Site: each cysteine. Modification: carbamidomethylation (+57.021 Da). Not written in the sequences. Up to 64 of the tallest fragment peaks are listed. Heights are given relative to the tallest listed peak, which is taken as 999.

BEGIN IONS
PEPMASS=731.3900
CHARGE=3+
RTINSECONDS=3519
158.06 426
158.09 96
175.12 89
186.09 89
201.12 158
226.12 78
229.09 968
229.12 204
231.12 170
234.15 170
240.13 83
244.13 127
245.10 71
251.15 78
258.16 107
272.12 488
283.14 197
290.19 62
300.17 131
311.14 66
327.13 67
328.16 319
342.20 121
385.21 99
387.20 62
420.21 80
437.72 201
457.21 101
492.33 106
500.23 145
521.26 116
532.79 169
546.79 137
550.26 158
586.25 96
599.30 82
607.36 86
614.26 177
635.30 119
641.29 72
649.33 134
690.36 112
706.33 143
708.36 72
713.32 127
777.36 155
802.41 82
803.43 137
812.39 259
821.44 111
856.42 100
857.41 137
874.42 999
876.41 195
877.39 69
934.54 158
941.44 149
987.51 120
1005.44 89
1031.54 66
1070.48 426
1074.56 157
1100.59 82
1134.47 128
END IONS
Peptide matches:
1. [+43.0058]-DILDVLDKHLIPAANTGESK, 0.99
Formula: C95H158N26O33 | Calculated monoisotopic mass: 2191.1485 Da | Explained intensity: 38% | Bonds covered: 13 of 19 | Protein's organism: Homo sapiens | Observed mass: 2191.148 Da
Annotated peaks: y2 234.15, int PAA 240.13, a2 244.13, b2 272.12, int ILD 342.20, b3 385.21, y4 420.21, y9^2 437.72, int KHLI 492.33, b4 500.23, y5 521.26, b9^2 546.79, b5 599.30, y6 635.30, y7 706.33, y8 777.36, y9-H2O 856.42, y9-NH3 857.41, y9 874.42, y10 987.51, b9-H2O 1074.56, y11 1100.59

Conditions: Sample organism: Homo sapiens. Sample conditions: material: lung tissue; clinical group: lung squamous cell carcinoma tumor; method: label-free LC-MS/MS, Q Exactive, basic reversed-phase fractionation; fraction: bRPLC fraction 06. Dissociation method: HCD.